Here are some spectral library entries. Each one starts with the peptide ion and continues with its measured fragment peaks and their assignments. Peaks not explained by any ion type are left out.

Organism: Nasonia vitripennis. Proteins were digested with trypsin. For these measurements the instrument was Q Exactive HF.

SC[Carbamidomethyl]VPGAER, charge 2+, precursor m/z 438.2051
628.3420 17.2 [y6];
529.2722 100.0 [y5];
512.2455 3.6 [y5-NH3];
432.2170 4.8 [y4];
355.1607 1.6 [internal PGAE];
347.1375 5.5 [b3];
265.1397 11.0 [y5++];
248.0696 55.5 [b2];
226.1195 1.2 [internal PGA];
220.0746 7.8 [a2];
175.1189 17.6 [y1];
158.0924 1.5 [y1-NH3];
112.0870 2.1 [immonium R-NH3];
102.0555 1.7 [immonium E];
84.0448 1.1 [immonium E-H2O];
72.0814 32.9 [immonium V];
70.0658 3.4 [immonium P]
Confidence: highly likely, 95%

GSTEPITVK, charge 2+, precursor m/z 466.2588
787.4556 7.5 [y7];
686.4088 13.3 [y6];
557.3652 100.0 [y5];
539.3557 1.5 [y5-H2O];
460.3103 2.0 [y4];
411.2579 3.7 [internal PITV];
385.2257 12.7 [y7-H2O++];
357.1394 4.1 [b4-H2O];
347.2277 15.9 [y3];
312.1908 5.2 [internal PIT];
294.1814 4.0 [internal PIT-H2O];
279.1880 10.6 [y5++];
246.1807 6.8 [y2];
231.0968 14.0 [internal TE];
228.0975 17.3 [b3-H2O];
213.0868 26.5 [internal TE-H2O];
211.1437 3.5 [internal PI];
203.1026 14.0 [internal TE-CO];
201.1234 1.6 [internal TV];
183.1484 1.9 [internal PI-CO];
147.1126 16.2 [y1];
145.0606 14.2 [b2];
130.0860 4.6 [y1-NH3];
129.1021 14.9 [y1-H2O];
117.0659 11.3 [a2];
102.0549 6.3 [immonium E];
86.0970 13.3 [immonium L/I];
84.0814 7.4 [immonium K-NH3];
84.0449 11.3 [immonium E-H2O];
74.0607 13.5 [immonium T];
72.0814 3.4 [immonium V];
70.0658 6.2 [immonium P]
Confidence: almost certain, 99%

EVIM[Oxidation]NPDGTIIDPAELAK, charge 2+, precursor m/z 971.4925
1453.7490 22.3 [y14];
1339.7059 73.0 [y13];
1321.6906 10.9 [y13-H2O];
1053.5830 11.1 [y10-NH3];
969.5573 16.1 [y9];
856.4794 22.2 [y8];
743.3970 26.7 [y7];
628.3652 100.0 [y6];
489.2350 12.2 [b4];
471.2246 12.1 [b4-H2O];
375.1667 20.3 [internal IM[Oxidation]N];
371.1557 5.6 [internal PDGT];
342.2015 13.0 [b3];
324.1877 18.3 [b3-H2O];
262.0846 23.5 [internal M[Oxidation]N];
261.1249 15.5 [internal IM[Oxidation]];
229.1178 21.4 [b2];
218.1491 12.7 [y2];
201.1232 20.9 [a2];
147.1125 20.3 [y1]
Confidence: almost certain, 99%

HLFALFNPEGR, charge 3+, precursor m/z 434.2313
729.4020 2.9 [b6];
582.3391 21.3 [b5];
572.2770 9.8 [y5];
554.3428 6.5 [a5];
469.2546 18.4 [b4];
458.2337 39.0 [y4];
440.2206 3.0 [y4-H2O];
398.2148 5.3 [b3];
380.2045 5.0 [b3-H2O];
361.1832 6.8 [y3];
343.1714 5.2 [y3-H2O];
262.1178 3.1 [internal FN];
251.1493 15.0 [b2];
232.1396 11.7 [y2];
229.6204 16.0 [y4++];
227.1024 4.7 [internal PE];
223.1552 5.3 [a2];
175.1185 14.3 [y1];
158.0921 1.8 [y1-NH3];
120.0807 100.0 [immonium F];
110.0713 18.1 [immonium H];
102.0552 2.8 [immonium E]
Confidence: almost certain, 99%

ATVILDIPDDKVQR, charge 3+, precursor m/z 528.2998
1198.6383 8.4 [y10];
1085.5516 16.2 [y9];
970.5266 8.8 [y8];
857.4455 100.0 [y7];
760.3958 8.9 [y6];
656.3662 16.0 [y11++];
645.3681 16.0 [y5];
599.8231 24.8 [y10++];
543.2810 9.8 [y9++];
530.3409 11.0 [y4];
485.7690 23.5 [y8++];
441.2681 11.4 [internal VILD];
429.2257 74.6 [y7++];
342.2006 32.2 [internal ILD];
272.1592 10.1 [b3];
254.1488 36.2 [b3-H2O];
175.1185 14.6 [y1];
173.0918 21.7 [b2];
155.0807 11.7 [b2-H2O];
145.0968 21.3 [a2]
Confidence: almost certain, 99%